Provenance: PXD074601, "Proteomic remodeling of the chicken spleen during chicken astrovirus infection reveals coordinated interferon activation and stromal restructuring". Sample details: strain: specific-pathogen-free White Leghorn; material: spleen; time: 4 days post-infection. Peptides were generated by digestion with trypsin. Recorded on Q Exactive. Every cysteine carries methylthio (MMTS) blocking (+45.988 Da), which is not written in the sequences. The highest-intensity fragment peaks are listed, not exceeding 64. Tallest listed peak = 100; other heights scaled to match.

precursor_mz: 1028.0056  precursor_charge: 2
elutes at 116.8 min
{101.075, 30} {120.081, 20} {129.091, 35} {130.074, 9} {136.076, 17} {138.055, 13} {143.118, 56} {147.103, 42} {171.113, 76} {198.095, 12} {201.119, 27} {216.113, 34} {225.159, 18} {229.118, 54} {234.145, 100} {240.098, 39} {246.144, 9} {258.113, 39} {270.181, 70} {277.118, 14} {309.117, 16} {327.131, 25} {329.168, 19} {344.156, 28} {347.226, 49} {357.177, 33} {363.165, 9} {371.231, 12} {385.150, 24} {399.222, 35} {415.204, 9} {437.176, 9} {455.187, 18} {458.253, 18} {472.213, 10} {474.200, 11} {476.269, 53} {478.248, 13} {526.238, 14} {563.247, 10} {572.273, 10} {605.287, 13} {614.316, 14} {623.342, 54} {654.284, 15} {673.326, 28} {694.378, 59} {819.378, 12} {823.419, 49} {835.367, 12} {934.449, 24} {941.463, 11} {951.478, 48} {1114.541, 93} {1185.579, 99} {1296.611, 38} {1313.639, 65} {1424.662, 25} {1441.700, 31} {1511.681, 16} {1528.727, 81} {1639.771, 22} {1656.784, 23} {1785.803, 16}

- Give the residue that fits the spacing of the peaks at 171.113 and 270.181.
  Gap of 99.068 observed, consistent with residue mass 99.068 for valine (V).

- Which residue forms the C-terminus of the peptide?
  Lysine [K].

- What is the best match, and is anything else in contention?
  GIVEQSQQAYQEAFEISK
Chance of being right: 99%

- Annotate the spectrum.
  immonium F = 120.081, immonium Y = 136.076, a2 = 143.118, b2 = 171.113, internal VE = 229.118, y2 = 234.145, b3 = 270.181, internal FE = 277.118, internal QSQ = 344.156, y3 = 347.226, internal VEQ = 357.177, internal QAY = 363.165, a4 = 371.231, b4 = 399.222, internal QSQQ = 472.213, y4 = 476.269, b6 = 614.316, y5 = 623.342, y6 = 694.378, y7 = 823.419, y8-NH3 = 934.449, b9 = 941.463, y8 = 951.478, y9 = 1114.541, y10 = 1185.579, y11-NH3 = 1296.611, y11 = 1313.639, y12-NH3 = 1424.662, y12 = 1441.700, y13 = 1528.727, y14-NH3 = 1639.771, y14 = 1656.784